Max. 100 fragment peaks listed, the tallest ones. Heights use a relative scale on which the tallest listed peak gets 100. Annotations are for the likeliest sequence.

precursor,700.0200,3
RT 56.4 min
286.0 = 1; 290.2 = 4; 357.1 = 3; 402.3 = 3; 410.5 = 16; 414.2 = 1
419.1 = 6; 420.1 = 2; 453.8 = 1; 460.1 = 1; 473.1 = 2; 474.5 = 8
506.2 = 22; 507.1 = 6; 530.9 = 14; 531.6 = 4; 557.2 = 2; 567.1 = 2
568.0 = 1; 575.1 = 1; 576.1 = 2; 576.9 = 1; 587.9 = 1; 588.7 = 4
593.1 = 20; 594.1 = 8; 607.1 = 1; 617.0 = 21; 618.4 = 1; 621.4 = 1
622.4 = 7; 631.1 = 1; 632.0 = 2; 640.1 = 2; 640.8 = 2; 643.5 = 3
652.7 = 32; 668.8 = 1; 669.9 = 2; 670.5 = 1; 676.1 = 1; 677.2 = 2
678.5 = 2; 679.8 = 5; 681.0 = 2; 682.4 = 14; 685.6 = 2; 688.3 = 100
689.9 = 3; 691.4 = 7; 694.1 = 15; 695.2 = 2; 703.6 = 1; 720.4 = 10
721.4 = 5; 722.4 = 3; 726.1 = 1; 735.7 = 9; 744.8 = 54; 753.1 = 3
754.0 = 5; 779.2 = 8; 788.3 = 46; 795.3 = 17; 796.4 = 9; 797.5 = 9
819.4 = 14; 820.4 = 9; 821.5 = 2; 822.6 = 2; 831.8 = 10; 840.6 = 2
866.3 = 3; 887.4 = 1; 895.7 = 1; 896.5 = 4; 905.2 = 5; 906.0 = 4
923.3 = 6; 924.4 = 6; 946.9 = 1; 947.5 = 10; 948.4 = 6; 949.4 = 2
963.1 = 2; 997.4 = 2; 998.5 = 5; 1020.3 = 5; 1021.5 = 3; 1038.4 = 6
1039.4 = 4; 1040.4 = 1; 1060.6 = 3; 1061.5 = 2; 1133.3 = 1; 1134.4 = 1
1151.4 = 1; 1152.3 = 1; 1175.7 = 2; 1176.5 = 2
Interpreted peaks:
290.2,y2+ +DR
419.1,y3+ +E
506.2,y4+ +S
593.1,y5+ +S
795.3,y7+ +TT
866.3,y8+ +A
923.3,y9+ +G
1038.4,y10+ +D
689.9,y13++ +VQL
720.4,b4+
819.4,b5+ +V
410.5,b5++
947.5,b6+ +Q
1060.6,b7+ +L
530.9,b7++
1175.7,b8+ +D
617.0,b9++ +G
652.7,b10++ +A
1020.3,y10-H2O+
744.8,b12-H2O++
788.3,b13-H2O++
420.1,y3+ 13C
507.1,y4+ 13C
594.1,y5+ 13C
721.4,b4+ 13C
796.4,y7+ 13C
820.4,b5+ 13C
948.4,b6+ 13C
1021.5,y10-H2O+ 13C
1039.4,y10+ 13C
1061.5,b7+ 13C
1176.5,b8+ 13C
Proposed peptide: [TMT6plex]-TEFLVQLDGATTSSEDR (confidence 99%)
Precursor error: -2.2 ppm | Backbone bonds with an ion: 11 of 16 | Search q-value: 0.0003 | Protein: Fidgetin-like protein 1 (FIGNL1, Q6PIW4) | Position in protein: 522-538 | Observed mass: 2097.038 Da | Residues the ladder does not order: T1-L4, D16-R17

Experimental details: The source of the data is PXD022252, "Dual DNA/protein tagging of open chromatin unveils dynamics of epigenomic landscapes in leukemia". Source organism: Homo sapiens. Conditions of this sample: material: nuclear lysate; extract: streptavidin enrichment of biotin-tagged chromatin proteins. Protein digestion was performed with trypsin. MS2 spectra: CID, acquired on LTQ Orbitrap. Low-resolution MS/MS; allow 0.5 m/z on fragment masses.